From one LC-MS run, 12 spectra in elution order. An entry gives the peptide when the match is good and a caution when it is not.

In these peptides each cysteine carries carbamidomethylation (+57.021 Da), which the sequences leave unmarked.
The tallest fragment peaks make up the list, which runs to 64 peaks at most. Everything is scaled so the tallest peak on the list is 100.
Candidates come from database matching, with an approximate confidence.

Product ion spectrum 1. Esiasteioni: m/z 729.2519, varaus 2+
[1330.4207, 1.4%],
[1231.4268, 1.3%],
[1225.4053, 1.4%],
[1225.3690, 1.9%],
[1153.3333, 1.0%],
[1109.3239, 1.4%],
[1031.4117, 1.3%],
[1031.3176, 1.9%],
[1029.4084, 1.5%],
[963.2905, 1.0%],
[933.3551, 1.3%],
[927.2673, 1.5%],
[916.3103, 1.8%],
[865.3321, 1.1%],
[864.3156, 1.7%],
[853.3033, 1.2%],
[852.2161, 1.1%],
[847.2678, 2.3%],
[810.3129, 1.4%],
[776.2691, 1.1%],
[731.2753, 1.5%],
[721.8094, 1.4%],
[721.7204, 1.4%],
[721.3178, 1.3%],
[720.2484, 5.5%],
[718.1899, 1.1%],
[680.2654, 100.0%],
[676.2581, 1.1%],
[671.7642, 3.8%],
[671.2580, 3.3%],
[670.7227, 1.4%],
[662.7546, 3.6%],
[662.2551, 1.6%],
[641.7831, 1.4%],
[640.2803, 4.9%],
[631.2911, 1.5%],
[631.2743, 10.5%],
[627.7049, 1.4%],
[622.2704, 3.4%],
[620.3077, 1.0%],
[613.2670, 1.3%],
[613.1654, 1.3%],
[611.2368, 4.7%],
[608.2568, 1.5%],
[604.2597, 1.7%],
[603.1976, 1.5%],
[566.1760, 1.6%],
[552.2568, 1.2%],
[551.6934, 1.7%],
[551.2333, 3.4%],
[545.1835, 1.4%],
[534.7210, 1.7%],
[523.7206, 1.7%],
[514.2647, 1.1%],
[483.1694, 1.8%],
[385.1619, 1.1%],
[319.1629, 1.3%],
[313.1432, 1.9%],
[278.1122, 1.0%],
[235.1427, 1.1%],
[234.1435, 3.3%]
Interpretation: KSLS(ph)DS(ph)ESDDSK 40%; KS(ph)LSDS(ph)ESDDSK 25%; KSLS(ph)DSES(ph)DDSK 20%; KS(ph)LSDSES(ph)DDSK 10%
Too few site-determining ions to place the modification firmly.
Organism: Homo sapiens
Precursor neutral mass: 1456.489 Da
Fragment ions, taking the likeliest candidate: 234.14 (y(2)); 551.23 (y(5)); 611.24 (b(5)); 613.17 (y(10)-17^2+); 662.26 (y(6)-18); 680.27 (y(6)); 720.25 (prec-18^2+); 847.27 (y(7)); 864.32 (y(8)-98); 1031.32 (y(9)-98); 1109.32 (b(9)); 1225.37 (y(10)-17); 1231.43 (y(11)-98)

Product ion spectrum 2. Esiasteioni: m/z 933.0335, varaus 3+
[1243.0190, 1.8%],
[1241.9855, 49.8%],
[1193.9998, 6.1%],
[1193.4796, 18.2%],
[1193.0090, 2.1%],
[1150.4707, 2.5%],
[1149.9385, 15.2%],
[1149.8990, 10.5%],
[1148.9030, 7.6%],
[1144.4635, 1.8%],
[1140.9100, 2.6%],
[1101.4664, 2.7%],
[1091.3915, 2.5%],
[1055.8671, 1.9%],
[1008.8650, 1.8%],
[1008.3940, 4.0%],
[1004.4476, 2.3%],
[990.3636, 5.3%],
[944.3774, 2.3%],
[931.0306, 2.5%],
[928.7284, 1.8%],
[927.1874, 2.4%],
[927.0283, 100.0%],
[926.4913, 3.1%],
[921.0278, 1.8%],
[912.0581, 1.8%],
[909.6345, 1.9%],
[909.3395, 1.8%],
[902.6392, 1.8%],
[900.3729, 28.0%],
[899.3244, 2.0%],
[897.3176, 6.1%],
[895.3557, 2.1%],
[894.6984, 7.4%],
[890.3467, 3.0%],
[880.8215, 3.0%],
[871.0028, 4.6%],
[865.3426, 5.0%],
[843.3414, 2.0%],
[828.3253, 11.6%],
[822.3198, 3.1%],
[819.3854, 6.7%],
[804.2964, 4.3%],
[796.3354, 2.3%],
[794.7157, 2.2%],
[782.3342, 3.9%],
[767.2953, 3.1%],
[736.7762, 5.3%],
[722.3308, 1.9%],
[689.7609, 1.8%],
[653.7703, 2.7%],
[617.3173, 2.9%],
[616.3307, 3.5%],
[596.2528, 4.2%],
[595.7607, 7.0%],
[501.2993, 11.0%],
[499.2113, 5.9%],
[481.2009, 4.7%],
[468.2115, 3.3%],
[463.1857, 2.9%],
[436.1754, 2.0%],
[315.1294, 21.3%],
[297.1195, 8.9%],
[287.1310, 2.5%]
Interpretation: EGQPSPADEKGNDS(ph)DGEGESDDPEKK 90%
Precursor mass error: -3.4 ppm
Organism: Homo sapiens
Precursor neutral mass: 2796.079 Da
Fragment ions: 287.13 (a(3)); 297.12 (b(3)-18); 315.13 (b(3)); 468.21 (int. PSPAD); 481.20 (b(5)-18); 499.21 (b(5)); 501.30 (y(4)); 595.76 (y(11)^2+); 616.33 (y(5)); 736.78 (y(13)^2+); 782.33 (b(8)); 804.30 (b(15)^2+); 828.33 (y(23)^3+); 897.32 (b(17)^2+); 900.37 (prec-98^3+); 927.03 (prec-18^3+); 990.36 (b(19)^2+); 1004.45 (y(9)); 1008.39 (y(18)^2+); 1091.39 (b(21)^2+); 1144.46 (y(22)-98^2+); 1148.90 (b(22)^2+); 1149.94 (y(21)^2+); 1193.01 (y(23)-98^2+); 1193.48 (y(22)^2+); 1241.99 (y(23)^2+)

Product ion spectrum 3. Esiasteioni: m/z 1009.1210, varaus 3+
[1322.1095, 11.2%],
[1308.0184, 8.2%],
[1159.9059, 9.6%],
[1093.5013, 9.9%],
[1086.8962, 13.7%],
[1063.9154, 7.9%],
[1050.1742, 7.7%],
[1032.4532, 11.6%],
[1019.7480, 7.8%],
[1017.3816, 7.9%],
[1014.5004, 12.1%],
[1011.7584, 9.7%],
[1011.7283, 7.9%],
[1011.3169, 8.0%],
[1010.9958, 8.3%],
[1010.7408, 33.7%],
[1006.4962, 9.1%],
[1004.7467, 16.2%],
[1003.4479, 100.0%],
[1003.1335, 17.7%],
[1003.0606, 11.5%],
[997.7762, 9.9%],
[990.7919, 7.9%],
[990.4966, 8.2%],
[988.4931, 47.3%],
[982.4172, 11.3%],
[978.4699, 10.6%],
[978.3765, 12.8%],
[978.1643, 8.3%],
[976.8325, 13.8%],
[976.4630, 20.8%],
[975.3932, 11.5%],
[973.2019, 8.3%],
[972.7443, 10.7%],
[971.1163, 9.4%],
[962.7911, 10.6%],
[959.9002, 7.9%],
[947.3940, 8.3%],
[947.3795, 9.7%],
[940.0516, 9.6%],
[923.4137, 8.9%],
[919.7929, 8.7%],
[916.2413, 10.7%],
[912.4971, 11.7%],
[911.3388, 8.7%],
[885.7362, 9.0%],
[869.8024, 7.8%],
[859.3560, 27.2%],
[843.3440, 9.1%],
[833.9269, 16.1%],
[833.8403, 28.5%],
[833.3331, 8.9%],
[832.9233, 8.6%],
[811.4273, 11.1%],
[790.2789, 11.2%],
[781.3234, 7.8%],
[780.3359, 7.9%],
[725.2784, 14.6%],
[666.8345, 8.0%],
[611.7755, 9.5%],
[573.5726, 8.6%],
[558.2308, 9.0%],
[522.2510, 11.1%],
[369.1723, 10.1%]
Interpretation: QEKPAEKPAETPVATSPTATDS(ph)TSGDSSR 15%; QEKPAEKPAETPVATSPTATDSTS(ph)GDSSR 10%; QEKPAEKPAETPVATSPTATDSTSGDS(ph)SR 10%; QEKPAEKPAETPVATSPTATDSTSGDSS(ph)R 10%
Too few site-determining ions to place the modification firmly.
Precursor neutral mass: 3024.341 Da
Fragment ions, taking the likeliest candidate: 369.17 (b(3)-17); 811.43 (b(7)); 832.92 (b(16)^2+); 976.46 (prec-98^3+); 1003.13 (prec-18^3+); 1003.45 (prec-17^3+)

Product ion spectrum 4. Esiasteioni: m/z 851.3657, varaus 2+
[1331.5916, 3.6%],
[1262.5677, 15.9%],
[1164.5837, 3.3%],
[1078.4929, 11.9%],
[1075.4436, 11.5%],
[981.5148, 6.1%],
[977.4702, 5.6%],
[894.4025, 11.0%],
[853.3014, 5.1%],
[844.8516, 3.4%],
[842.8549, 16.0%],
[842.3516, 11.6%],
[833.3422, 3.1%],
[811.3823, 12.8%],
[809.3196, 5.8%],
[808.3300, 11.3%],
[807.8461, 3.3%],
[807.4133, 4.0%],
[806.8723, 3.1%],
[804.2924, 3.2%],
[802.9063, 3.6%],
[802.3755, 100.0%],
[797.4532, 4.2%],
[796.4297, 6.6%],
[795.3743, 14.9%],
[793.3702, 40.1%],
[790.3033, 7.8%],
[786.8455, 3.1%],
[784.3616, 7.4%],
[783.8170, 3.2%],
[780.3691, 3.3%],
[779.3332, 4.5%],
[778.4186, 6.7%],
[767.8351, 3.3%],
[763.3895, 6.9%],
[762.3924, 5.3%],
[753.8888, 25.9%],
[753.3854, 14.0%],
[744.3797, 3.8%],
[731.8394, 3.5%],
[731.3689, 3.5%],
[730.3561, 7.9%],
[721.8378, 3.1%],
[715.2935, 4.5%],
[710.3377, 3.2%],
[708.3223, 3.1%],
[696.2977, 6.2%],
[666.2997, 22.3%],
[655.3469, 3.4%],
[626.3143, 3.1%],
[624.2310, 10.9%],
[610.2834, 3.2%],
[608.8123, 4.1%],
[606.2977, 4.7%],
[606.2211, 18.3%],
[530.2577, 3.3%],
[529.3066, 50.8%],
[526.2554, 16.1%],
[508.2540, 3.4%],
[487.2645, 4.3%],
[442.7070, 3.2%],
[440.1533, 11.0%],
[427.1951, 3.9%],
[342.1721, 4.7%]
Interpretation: SGKS(ph)PSPSPTS(ph)PGSLR 98%
Precursor mass error: -0.2 ppm
Organism: Homo sapiens
Precursor neutral mass: 1700.717 Da
Fragment ions: 342.17 (b(4)-98); 440.15 (b(4)); 526.26 (b(6)-98); 529.31 (y(5)); 606.22 (b(6)-18); 624.23 (b(6)); 666.30 (y(13)-98^2+); 696.30 (y(6)); 710.34 (b(8)-98); 715.29 (y(13)^2+); 730.36 (y(14)-98^2+); 779.33 (y(14)^2+); 790.30 (b(8)-18); 796.43 (y(8)-98); 802.38 (prec-98^2+); 807.85 (y(15)^2+); 808.33 (b(8)); 842.35 (prec-18^2+); 842.85 (prec-17^2+); 894.40 (y(8)); 1075.44 (b(11)-98); 1078.49 (y(10)); 1164.58 (y(12)-98); 1262.57 (y(12)); 1331.59 (y(13)-98)

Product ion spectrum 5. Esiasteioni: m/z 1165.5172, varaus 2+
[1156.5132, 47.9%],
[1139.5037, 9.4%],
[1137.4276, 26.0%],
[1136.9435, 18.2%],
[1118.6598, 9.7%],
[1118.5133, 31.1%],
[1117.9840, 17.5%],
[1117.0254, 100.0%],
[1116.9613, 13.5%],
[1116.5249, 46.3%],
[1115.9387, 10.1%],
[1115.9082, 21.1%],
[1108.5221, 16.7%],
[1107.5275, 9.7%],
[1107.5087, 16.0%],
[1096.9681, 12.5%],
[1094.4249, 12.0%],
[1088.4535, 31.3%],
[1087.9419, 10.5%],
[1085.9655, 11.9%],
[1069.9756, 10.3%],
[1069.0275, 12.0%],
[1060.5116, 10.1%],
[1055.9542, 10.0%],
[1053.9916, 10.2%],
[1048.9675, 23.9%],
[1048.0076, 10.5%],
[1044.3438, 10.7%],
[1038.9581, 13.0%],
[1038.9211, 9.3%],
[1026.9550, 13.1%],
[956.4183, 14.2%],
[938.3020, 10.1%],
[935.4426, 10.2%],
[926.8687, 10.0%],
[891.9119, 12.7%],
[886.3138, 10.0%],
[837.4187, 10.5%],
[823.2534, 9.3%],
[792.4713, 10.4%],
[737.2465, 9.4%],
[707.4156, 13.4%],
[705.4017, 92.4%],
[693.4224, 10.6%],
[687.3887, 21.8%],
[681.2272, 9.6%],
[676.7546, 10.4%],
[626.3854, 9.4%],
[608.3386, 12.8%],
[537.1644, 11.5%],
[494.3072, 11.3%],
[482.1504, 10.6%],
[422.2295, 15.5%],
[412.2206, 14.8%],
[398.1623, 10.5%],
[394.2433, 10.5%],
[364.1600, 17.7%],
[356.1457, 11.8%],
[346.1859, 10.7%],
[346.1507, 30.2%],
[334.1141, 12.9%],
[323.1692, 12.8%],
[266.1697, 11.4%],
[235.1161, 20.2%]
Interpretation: HPEPVPEEGS(ph)EDELPPQVHK 60%
Precursor neutral mass: 2329.020 Da
Fragment ions: 235.12 (b(2)); 323.17 (int. PPQ); 346.15 (b(3)-18); 356.15 (int. PEE); 364.16 (b(3)); 705.40 (y(6)); 1048.01 (y(19)-98^2+); 1116.52 (prec-98^2+); 1117.03 (prec-98^2+ iso1); 1156.51 (prec-18^2+)

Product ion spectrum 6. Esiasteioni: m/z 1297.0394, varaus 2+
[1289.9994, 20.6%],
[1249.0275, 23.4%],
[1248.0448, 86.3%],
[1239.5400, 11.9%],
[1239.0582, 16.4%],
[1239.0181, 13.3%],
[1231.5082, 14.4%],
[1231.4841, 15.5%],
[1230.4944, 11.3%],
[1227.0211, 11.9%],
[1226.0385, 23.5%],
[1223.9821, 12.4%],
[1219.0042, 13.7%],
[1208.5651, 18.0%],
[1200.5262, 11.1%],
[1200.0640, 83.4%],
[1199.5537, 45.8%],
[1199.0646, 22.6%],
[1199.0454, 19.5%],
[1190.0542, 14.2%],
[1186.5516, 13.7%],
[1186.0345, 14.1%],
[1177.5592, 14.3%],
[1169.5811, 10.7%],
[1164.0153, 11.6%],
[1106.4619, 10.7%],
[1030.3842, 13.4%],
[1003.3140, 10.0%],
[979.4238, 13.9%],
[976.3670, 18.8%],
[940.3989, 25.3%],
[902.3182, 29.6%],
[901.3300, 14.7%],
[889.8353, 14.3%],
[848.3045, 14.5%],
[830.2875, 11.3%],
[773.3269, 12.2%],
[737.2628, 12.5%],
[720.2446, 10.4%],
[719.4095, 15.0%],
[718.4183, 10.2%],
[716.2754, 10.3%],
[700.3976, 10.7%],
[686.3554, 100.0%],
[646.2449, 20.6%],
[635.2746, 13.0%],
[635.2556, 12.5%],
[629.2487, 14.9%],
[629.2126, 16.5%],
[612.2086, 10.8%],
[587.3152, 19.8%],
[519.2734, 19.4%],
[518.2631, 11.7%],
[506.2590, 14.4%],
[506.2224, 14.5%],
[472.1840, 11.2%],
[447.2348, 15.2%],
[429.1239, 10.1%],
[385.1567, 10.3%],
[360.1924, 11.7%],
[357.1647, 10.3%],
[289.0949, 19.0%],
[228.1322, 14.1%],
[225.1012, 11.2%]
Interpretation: VQLTYLPHGCPKTS(ph)S(ph)EEEDSR 40%; VQLTYLPHGCPKT(ph)S(ph)SEEEDSR 25%; VQLTYLPHGCPKT(ph)SS(ph)EEEDSR 25%
Too few site-determining ions to place the modification firmly.
Organism: Homo sapiens
Precursor neutral mass: 2592.064 Da
Fragment ions, taking the likeliest candidate: 228.13 (b(2)); 506.22 (y(4)); 587.32 (b(5)-18); 635.26 (y(5)); 700.40 (b(6)-18); 718.42 (b(6)); 1169.58 (b(10)); 1248.04 (prec-98^2+)

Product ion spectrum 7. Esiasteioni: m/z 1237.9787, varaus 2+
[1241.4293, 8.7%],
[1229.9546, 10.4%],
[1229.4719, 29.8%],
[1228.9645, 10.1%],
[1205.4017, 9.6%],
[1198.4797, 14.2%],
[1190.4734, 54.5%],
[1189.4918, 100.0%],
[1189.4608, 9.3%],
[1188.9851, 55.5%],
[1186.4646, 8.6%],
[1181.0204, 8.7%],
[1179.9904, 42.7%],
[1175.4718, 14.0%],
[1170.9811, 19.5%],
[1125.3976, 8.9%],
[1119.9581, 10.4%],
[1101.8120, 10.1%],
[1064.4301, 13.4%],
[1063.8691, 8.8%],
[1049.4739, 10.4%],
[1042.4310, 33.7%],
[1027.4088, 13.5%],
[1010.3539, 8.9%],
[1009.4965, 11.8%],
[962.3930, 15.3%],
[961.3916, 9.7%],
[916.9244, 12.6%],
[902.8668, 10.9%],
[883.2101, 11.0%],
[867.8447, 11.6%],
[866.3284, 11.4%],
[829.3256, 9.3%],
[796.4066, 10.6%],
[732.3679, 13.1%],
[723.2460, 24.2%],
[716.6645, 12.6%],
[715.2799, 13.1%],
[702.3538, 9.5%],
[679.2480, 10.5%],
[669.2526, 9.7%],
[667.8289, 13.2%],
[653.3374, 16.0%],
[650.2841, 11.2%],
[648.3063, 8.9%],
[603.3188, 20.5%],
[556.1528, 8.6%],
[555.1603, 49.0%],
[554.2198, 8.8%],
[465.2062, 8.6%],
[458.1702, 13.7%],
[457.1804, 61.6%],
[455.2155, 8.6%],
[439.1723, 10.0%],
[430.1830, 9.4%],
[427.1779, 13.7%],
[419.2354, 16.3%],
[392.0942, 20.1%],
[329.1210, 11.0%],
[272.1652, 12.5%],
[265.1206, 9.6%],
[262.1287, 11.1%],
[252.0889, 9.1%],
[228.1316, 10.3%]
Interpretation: HS(ph)SYPAGTEDDEGMGEEPSPFR 60%; HSS(ph)YPAGTEDDEGMGEEPSPFR 30%
Too few site-determining ions to place the modification firmly.
Organism: Homo sapiens
Precursor neutral mass: 2473.943 Da
Fragment ions, taking the likeliest candidate: 392.09 (b(3)); 419.24 (y(3)); 457.18 (b(4)-98); 555.16 (b(4)); 603.32 (y(5)); 723.25 (b(6)); 732.37 (y(6)); 867.84 (y(16)-18^2+); 1010.35 (b(9)); 1027.41 (b(10)-98); 1042.43 (y(19)^2+); 1049.47 (y(9)); 1125.40 (b(10)); 1188.99 (prec-98^2+); 1189.49 (prec-98^2+ iso1); 1228.96 (prec-18^2+); 1229.47 (prec-17^2+)

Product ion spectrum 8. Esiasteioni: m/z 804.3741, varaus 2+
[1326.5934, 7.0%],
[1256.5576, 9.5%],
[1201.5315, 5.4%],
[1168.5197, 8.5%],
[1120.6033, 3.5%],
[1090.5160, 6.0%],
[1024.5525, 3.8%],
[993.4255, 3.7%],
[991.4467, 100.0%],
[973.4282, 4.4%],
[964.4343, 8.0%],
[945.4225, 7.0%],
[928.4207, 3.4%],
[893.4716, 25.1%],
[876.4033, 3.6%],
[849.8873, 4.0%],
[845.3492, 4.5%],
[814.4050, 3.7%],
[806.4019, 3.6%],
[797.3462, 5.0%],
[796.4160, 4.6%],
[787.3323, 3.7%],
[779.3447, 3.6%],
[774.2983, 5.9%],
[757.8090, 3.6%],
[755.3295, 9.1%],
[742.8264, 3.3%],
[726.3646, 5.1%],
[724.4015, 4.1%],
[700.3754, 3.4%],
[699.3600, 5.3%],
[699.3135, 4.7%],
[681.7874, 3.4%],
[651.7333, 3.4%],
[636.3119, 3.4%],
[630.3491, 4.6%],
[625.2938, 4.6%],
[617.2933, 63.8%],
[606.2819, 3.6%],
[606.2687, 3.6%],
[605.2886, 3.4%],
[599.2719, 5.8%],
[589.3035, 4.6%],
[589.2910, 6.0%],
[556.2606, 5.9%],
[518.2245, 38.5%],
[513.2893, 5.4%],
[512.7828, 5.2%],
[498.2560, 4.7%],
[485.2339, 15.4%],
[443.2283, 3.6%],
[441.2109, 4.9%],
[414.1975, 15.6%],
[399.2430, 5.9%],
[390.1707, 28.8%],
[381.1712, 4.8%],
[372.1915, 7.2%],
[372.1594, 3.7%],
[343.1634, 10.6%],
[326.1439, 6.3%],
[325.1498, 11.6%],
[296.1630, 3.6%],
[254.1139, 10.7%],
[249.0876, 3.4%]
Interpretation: M(ox)EIQVPPS(ph)PTDVAK 90%
Precursor mass error: +1.4 ppm
Organism: Homo sapiens
Precursor neutral mass: 1606.734 Da
Fragment ions: 249.09 (a(2)); 372.16 (b(3)-18); 390.17 (b(3)); 518.22 (b(4)); 589.30 (a(5)); 617.29 (b(5)); 630.35 (y(6)); 699.36 (y(7)-98); 779.34 (y(7)-18); 796.42 (y(8)-98); 797.35 (y(7)); 876.40 (y(8)-18); 893.47 (y(9)-98); 973.43 (y(9)-18); 991.45 (y(9)); 1090.52 (y(10)); 1120.60 (y(11)-98); 1201.53 (y(11)-17); 1326.59 (b(12)-64)

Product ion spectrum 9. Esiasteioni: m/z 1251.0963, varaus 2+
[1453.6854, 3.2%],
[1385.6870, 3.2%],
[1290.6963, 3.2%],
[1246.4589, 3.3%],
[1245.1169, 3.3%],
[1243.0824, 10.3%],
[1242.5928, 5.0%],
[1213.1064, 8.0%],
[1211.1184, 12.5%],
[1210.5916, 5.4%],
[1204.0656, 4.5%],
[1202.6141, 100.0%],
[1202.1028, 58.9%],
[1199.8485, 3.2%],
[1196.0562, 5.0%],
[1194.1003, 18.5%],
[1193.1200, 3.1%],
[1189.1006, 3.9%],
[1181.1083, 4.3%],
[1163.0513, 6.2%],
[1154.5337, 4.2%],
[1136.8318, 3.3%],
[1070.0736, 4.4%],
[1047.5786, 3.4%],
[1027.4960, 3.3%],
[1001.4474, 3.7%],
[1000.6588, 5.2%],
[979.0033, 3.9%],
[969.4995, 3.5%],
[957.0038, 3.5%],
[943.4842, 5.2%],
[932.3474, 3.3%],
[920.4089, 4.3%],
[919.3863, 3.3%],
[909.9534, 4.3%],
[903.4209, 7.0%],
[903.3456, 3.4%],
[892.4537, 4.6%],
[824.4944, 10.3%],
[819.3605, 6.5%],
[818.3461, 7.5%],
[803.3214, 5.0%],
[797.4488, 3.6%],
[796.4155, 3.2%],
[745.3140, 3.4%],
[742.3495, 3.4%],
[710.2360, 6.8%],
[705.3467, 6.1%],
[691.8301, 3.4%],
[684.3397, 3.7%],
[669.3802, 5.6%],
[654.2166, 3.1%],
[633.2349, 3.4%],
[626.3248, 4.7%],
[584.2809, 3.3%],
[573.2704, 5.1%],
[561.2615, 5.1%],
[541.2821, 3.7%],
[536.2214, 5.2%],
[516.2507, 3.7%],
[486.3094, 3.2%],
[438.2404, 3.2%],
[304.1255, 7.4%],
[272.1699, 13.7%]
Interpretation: (pyro)-QHEAPSNRPLNELLTPQGPS(ph)PR 90%
Precursor mass error: -3.2 ppm
Organism: Homo sapiens
Precursor neutral mass: 2500.178 Da
Fragment ions: 272.17 (y(2)); 438.24 (y(4)-98); 536.22 (y(4)); 742.35 (y(13)-18^2+); 818.35 (y(7)); 903.42 (b(8)); 919.39 (y(8)); 969.50 (y(17)-18^2+); 1047.58 (y(10)-98); 1202.10 (prec-98^2+); 1202.61 (prec-98^2+ iso1); 1242.59 (prec-17^2+); 1290.70 (y(12)-98)

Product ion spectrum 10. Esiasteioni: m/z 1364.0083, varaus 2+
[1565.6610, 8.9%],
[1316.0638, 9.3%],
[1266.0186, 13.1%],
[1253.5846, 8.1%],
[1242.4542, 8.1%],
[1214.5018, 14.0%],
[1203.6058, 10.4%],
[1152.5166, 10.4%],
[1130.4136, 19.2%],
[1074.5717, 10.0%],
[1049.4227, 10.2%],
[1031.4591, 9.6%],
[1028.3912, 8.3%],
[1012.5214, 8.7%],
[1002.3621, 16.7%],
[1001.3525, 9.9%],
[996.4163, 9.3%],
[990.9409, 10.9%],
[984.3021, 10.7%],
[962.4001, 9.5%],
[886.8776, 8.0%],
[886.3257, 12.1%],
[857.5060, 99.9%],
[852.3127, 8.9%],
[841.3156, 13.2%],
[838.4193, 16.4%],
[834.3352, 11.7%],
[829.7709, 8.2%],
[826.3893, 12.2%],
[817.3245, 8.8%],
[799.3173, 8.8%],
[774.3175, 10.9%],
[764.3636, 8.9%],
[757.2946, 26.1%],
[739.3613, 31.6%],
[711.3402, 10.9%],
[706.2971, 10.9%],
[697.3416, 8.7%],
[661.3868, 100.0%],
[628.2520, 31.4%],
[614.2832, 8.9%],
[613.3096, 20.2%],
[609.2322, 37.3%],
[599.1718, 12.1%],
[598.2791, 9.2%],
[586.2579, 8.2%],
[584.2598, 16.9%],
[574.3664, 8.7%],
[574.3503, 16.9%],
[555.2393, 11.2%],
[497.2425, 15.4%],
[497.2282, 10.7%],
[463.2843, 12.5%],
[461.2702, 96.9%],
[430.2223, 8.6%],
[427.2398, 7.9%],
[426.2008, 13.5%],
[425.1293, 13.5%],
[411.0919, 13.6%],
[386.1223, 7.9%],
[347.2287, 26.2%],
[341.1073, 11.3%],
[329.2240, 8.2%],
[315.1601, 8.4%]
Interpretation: S(ph)DISDQEEDEES(ph)EGCPVSINLSK 65%; SDIS(ph)DQEEDEES(ph)EGCPVSINLSK 35%
Too few site-determining ions to place the modification firmly.
Organism: Homo sapiens
Precursor neutral mass: 2726.002 Da
Fragment ions, taking the likeliest candidate: 329.22 (y(3)-18); 347.23 (y(3)); 461.27 (y(4)); 574.35 (y(5)); 628.25 (b(6)-98); 661.39 (y(6)); 757.29 (b(7)-98); 857.51 (y(8)); 886.33 (b(8)-98); 984.30 (b(8)); 1001.35 (b(9)-98); 1074.57 (y(10)); 1130.41 (b(10)-98); 1203.61 (y(11)); 1214.50 (y(21)-17^2+)

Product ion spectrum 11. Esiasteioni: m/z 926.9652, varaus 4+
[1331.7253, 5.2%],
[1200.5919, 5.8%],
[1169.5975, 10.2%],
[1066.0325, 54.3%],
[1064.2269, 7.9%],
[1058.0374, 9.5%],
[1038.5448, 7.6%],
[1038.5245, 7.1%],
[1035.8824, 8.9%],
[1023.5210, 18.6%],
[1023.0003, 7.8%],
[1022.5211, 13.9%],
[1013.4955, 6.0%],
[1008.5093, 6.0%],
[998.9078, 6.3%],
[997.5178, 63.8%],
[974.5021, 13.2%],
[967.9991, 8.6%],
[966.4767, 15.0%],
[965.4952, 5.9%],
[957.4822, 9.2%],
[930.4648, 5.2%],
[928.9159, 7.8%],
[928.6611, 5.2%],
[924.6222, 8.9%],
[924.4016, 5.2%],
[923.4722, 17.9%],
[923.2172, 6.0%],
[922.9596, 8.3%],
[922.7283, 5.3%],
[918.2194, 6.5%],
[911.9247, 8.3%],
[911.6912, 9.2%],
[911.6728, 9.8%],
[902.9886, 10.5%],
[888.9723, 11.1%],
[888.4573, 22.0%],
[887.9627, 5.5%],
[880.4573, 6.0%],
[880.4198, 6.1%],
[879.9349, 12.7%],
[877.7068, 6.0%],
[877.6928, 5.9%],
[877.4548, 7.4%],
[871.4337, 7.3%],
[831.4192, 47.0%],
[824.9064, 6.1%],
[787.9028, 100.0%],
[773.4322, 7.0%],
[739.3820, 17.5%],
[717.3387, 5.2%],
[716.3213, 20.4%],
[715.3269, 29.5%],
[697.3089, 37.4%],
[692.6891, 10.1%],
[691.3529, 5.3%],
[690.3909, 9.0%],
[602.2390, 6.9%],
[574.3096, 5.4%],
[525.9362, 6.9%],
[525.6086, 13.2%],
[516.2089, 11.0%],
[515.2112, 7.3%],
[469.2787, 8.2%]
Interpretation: AEQDASIPPGTHEALLQTALSPPPPPTRPVS(ph)PPQK 85%
Precursor mass error: -7.9 ppm
Organism: Homo sapiens
Precursor neutral mass: 3703.832 Da
Fragment ions: 469.28 (y(4)); 515.21 (b(5)); 525.61 (y(14)^3+); 602.24 (b(6)); 690.39 (y(13)-98^2+); 697.31 (b(7)-18); 715.33 (b(7)); 717.34 (y(6)-18); 739.38 (y(13)^2+); 787.90 (y(14)^2+); 831.42 (y(15)^2+); 871.43 (b(17)-17^2+); 879.93 (b(17)^2+); 887.96 (y(16)^2+); 922.73 (prec-17^4+); 923.47 (y(17)^2+); 930.46 (b(18)^2+); 957.48 (b(19)-17^2+); 965.50 (y(18)-17^2+); 997.52 (y(28)^3+); 1013.50 (b(20)-18^2+); 1022.52 (b(20)^2+); 1064.23 (y(30)^3+); 1066.03 (b(21)^2+)

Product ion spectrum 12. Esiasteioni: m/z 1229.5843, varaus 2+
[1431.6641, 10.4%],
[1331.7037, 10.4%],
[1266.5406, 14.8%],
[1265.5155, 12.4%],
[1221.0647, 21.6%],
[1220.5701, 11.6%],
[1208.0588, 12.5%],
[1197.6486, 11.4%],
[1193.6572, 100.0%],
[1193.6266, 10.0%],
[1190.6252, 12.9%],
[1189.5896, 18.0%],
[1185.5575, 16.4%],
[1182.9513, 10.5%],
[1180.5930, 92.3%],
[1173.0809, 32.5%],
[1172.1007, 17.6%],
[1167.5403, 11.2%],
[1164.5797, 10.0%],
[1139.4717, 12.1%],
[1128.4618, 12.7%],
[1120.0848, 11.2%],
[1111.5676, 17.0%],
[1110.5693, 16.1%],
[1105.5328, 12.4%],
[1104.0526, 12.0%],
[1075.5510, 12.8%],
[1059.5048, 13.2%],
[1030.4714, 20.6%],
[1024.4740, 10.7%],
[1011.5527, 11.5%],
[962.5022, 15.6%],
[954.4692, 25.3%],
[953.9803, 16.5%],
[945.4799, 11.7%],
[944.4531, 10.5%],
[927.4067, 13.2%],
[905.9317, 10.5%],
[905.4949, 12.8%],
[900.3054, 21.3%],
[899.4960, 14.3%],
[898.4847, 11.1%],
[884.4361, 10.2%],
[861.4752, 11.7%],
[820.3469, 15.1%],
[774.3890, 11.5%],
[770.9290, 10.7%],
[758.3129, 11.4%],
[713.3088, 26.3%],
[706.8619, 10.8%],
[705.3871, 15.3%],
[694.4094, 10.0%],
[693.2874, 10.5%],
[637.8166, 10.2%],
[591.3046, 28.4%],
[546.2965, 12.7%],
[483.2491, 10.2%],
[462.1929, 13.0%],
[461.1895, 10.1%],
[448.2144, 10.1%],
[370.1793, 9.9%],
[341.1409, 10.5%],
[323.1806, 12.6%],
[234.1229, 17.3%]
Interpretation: GPGEPDSPT(ph)PLHPPTPPILSTDR 60%; GPGEPDS(ph)PTPLHPPTPPILSTDR 30%
Too few site-determining ions to place the modification firmly.
Organism: Homo sapiens
Precursor neutral mass: 2457.154 Da
Fragment ions, taking the likeliest candidate: 341.14 (b(4)); 461.19 (y(4)-17); 591.30 (y(5)); 770.93 (y(14)^2+); 820.35 (b(9)-98); 898.48 (y(8)); 900.31 (b(9)-18); 944.45 (y(17)-18^2+); 1030.47 (b(11)-98); 1059.50 (y(19)^2+); 1128.46 (b(11)); 1167.54 (b(12)-98); 1180.59 (prec-98^2+); 1193.66 (y(11)); 1220.57 (prec-18^2+); 1221.06 (prec-17^2+); 1265.52 (b(12))

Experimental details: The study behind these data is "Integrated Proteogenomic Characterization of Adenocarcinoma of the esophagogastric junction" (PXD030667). Taxon: Homo sapiens. Digest: trypsin. The instrument was autoflex.